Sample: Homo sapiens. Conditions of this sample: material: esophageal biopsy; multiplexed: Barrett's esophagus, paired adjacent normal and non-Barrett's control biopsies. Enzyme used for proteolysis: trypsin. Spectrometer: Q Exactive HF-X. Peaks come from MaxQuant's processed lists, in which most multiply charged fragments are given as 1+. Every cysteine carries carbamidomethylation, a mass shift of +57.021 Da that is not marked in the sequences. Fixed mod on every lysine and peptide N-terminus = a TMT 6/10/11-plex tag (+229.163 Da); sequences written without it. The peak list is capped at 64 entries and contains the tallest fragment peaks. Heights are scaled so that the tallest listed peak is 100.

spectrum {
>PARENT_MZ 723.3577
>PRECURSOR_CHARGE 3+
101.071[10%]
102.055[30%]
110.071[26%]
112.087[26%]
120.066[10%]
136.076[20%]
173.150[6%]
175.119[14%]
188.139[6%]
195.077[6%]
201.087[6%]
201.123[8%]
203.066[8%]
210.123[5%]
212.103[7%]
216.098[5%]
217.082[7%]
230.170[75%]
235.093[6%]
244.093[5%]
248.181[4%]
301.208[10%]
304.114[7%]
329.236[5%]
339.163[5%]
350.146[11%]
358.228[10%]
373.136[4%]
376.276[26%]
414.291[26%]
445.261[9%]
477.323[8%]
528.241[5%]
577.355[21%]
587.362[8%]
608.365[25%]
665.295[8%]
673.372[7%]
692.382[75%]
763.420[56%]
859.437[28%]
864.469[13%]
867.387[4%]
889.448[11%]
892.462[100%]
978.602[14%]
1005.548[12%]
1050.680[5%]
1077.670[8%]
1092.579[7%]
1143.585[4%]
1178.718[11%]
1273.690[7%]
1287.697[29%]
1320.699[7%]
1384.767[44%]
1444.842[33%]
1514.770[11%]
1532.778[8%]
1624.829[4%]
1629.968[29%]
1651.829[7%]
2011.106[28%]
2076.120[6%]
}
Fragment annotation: {"101.07": "Imm-Q", "102.06": "y1-H2O", "110.07": "Imm-H", "120.07": "y1", "136.08": "Imm-Y", "217.08": "y2-H2O", "230.17": "cleaved tag", "235.09": "y2", "301.21": "b1", "304.11": "y3-H2O", "414.29": "b2", "577.36": "b3", "692.38": "b4", "763.42": "b5", "864.47": "a6", "892.46": "b6", "1005.55": "b7", "1092.58": "b8", "1532.78": "b12-CH4SO"}
Best candidate: ALYDAELSQM[Oxidation]QTHISDT
Est. probability: 85%
Alternative assignments: other [15%]
Mods: oxidation on M10 | Elemental formula: C89[13C]4H147N22[15N]O34S | Error: +9.5 ppm | Explained intensity: 50% | Neutral mass: 2167.051 Da | Order not fixed by the main ion series: Q9-S15